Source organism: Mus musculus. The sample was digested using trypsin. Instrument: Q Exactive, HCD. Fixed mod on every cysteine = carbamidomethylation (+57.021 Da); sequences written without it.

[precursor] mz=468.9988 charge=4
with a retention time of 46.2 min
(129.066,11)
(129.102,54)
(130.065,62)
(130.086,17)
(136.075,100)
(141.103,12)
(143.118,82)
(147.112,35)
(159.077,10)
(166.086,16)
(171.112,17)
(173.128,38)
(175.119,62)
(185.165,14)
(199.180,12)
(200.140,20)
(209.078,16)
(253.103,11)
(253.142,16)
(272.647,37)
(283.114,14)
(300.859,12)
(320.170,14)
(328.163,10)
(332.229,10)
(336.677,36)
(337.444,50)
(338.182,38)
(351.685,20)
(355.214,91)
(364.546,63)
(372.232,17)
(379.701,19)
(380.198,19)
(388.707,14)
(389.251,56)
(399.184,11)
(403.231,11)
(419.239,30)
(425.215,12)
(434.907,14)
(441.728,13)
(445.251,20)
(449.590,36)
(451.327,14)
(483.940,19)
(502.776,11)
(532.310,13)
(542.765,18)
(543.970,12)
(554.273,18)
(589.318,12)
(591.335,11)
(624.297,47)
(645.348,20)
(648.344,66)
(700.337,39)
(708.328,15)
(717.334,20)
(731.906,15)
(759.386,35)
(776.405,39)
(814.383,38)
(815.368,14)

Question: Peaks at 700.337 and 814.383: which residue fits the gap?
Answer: Between the peaks lies a gap of 114.046, matching asparagine (N), for which the residue mass is 114.043.

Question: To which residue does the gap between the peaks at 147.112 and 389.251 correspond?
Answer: For a gap of 242.139, the match is lysine (K) with a diglycine remnant of ubiquitin, with residue mass 242.138.

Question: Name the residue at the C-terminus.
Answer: Residue: lysine (K).

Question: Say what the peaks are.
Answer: [(147.112, "y1+ +K"), (389.251, "y2+ +K(gg)"), (648.344, "y4+ +CV"), (776.405, "y5+ +Q"), (388.707, "y5++"), (445.251, "y6++ +I"), (338.182, "b3+ +SIH"), (425.215, "b4+ +S"), (700.337, "b6+ +FQ"), (814.383, "b7+ +N"), (129.102, "y1-H2O+"), (130.086, "y1-NH3+"), (759.386, "y5-NH3+"), (380.198, "y5-NH3++"), (320.170, "b3-H2O+"), (554.273, "b5-H2O+"), (399.184, "b7-NH3++"), (173.128, "a2+")]

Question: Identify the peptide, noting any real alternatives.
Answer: SIHSFQNLGIQCVK(gg)K
Confidence: 0.99

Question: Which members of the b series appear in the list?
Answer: b3, b4, b6 and b7.

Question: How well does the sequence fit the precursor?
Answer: The theoretical value, m/z 468.9992, yields a relative error of -0.8 ppm.

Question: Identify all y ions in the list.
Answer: y1, y2, y4, y5 and y6.